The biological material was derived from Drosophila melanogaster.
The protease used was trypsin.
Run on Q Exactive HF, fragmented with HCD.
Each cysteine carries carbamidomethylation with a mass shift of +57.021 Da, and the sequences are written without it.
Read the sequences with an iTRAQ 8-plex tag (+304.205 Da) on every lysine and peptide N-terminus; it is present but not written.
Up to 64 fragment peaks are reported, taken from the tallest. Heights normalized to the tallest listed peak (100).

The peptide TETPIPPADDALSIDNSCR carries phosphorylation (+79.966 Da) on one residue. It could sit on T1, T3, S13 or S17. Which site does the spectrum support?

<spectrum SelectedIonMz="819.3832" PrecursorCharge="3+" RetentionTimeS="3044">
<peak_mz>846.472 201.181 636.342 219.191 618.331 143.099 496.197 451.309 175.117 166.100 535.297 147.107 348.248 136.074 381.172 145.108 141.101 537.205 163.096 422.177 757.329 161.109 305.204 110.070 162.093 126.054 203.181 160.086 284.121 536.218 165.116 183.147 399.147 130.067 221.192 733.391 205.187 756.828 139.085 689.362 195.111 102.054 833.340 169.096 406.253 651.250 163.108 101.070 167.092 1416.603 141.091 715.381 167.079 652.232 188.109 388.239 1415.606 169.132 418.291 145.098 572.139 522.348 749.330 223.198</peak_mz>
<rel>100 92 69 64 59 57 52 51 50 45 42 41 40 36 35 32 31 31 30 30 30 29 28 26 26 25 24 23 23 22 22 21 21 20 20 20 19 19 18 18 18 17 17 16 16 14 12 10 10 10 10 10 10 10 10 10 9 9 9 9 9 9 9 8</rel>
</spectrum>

Checked against y3 at 422.177, y4 at 536.218 and y5 at 651.250: S13 fits, no fit for S17. S13, not T3, is consistent with b3 at 636.342, b4 at 733.391 and b5 at 846.472. Evidence: b2 at 535.297, b3 at 636.342 and b5 at 846.472. Fits S13. Does not fit T1. Site assignment: S13 (TETPIPPADDALS[+79.9663]IDNSCR).

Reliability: very high, 99%
Interpreted peaks: {"b5": 846.472, "b3": 636.342, "b3-H2O": 618.331, "internal-PPADD": 496.197, "y1": 175.117, "b2": 535.297, "internal-PPAD": 381.172, "y3": 422.177, "y14-H3PO4++ M+1": 757.329, "internal-PAD": 284.121, "y4": 536.218, "internal-PADD": 399.147, "b4": 733.391, "y14-H3PO4++": 756.828, "Imm-E": 102.054, "y7-H3PO4": 833.340, "b1": 406.253, "y5": 651.250, "y13-H3PO4 M+1": 1416.603, "b4-H2O": 715.381, "y13-H3PO4": 1415.606}